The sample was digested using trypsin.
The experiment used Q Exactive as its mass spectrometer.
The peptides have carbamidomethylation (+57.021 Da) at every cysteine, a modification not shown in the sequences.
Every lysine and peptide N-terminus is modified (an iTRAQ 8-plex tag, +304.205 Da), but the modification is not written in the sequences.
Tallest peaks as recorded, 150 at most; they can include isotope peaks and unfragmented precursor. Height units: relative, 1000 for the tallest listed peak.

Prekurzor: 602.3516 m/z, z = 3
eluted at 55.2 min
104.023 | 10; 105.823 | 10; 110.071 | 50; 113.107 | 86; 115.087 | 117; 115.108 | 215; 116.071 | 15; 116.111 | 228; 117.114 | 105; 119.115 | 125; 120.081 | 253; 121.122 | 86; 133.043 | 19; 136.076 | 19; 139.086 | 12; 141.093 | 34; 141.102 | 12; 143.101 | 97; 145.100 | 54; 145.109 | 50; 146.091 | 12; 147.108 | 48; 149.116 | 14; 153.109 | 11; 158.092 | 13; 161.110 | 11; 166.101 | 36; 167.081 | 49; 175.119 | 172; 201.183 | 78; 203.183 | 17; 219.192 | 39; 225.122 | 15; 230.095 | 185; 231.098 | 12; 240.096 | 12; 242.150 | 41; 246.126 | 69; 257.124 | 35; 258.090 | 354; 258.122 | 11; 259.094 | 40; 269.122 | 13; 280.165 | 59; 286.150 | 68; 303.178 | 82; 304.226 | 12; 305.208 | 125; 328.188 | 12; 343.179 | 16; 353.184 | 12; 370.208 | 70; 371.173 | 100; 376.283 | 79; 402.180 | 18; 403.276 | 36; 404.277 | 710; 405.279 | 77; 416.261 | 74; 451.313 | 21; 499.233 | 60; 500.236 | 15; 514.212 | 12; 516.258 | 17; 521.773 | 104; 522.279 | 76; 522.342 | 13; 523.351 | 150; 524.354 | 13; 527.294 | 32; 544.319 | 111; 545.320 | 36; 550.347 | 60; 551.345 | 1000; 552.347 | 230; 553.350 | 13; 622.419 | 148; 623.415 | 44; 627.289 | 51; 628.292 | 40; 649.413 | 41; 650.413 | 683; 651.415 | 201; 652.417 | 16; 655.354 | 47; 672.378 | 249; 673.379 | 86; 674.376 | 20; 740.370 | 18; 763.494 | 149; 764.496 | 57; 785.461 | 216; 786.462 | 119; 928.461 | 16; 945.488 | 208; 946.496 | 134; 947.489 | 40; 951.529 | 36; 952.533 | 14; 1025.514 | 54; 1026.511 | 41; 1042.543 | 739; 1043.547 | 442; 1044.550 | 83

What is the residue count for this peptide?
Peptide length = 12 residues.

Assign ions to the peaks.
175.119 y1 +R, 303.178 y2 +Q, 416.261 y3 +I, 544.319 y4 +Q, 672.378 y5 +Q, 785.461 y6 +I, 945.488 y7 +C, 1042.543 y8 +P, 521.773 y8^2, 404.277 b1 +V, 551.345 b2 +F, 650.413 b3 +V, 763.494 b4 +L, 158.092 y1-17, 286.150 y2-17, 527.294 y4-17, 655.354 y5-17, 928.461 y7-17, 1025.514 y8-17, 376.283 a1, 523.351 a2, 622.419 a3, 230.095 internal PC-28, 242.150 internal IQ, 257.124 internal QQ, 258.090 internal PC, 370.208 internal IQQ, 371.173 internal LPC, 402.180 internal CIQ, 499.233 internal PCIQ, 627.289 internal PCIQQ, 740.370 internal PCIQQI, 133.043 imm. C(cam), 113.107 tag reporter, 115.108 tag reporter, 116.111 tag reporter, 117.114 tag reporter, 119.115 tag reporter, 121.122 tag reporter, 231.098 internal PC-28+i, 259.094 internal PC+i, 405.279 b1+i, 500.236 internal PCIQ+i, 522.279 y8^2+i, 524.354 a2+i, 545.320 y4+i, 552.347 b2+i, 553.350 b2+2i, 628.292 internal PCIQQ+i, 651.415 b3+i, 652.417 b3+2i, 673.379 y5+i, 764.496 b4+i, 786.462 y6+i, 946.496 y7+i, 1026.511 y8-17+i, 1043.547 y8+i, 1044.550 y8+2i

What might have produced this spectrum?
VFVLPCIQQIQR
Chance of being right: 99%

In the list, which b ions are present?
b1, b2, b3 and b4.

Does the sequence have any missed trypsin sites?
Zero.

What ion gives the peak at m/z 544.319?
Peak at m/z 544.319, assigned y4: the last 4 residues (QIQR), charge 1+.

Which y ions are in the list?
y1, y2, y3, y4, y5, y6, y7 and y8.